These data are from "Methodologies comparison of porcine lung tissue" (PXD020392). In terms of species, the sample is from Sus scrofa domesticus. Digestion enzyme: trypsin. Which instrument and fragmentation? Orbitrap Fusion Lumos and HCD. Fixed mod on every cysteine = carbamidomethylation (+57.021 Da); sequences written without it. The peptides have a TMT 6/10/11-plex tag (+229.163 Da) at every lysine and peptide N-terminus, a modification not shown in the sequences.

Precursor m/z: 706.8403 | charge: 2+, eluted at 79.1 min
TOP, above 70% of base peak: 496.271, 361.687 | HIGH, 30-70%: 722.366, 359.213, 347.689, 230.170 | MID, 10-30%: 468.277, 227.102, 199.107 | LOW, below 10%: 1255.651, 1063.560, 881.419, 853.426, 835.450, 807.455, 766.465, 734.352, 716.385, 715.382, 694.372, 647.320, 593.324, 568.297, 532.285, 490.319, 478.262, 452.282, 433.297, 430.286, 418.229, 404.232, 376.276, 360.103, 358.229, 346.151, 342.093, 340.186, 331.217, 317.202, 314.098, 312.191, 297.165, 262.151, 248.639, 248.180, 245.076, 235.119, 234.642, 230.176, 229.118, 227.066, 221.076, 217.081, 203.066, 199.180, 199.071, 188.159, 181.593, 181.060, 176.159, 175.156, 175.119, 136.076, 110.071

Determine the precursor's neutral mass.
Multiplying (m/z − 1.00728) by 2 gives a neutral mass of 1411.666 Da.

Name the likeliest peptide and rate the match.
#1 EHPEILDEDS [0.99]

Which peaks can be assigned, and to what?
110.071 imm. H
203.066 y2-H2O
221.076 y2
230.170 tag ion
331.217 a1
340.186 internal PEI
342.093 internal DED-H2O
359.213 b1
360.103 internal DED
418.229 b5²⁺
468.277 a2
478.262 b2-H2O
496.271 b2
532.285 b7²⁺
568.297 internal PEILD
593.324 b3
694.372 a4
722.366 b4
807.455 a5
835.450 b5
1063.560 b7

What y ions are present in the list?
y2.

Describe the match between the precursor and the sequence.
With a calculated m/z of 706.8408, the error comes to -0.7 ppm.

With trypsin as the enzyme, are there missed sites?
No.

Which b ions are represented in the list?
b1, b2, b3, b4, b5 and b7.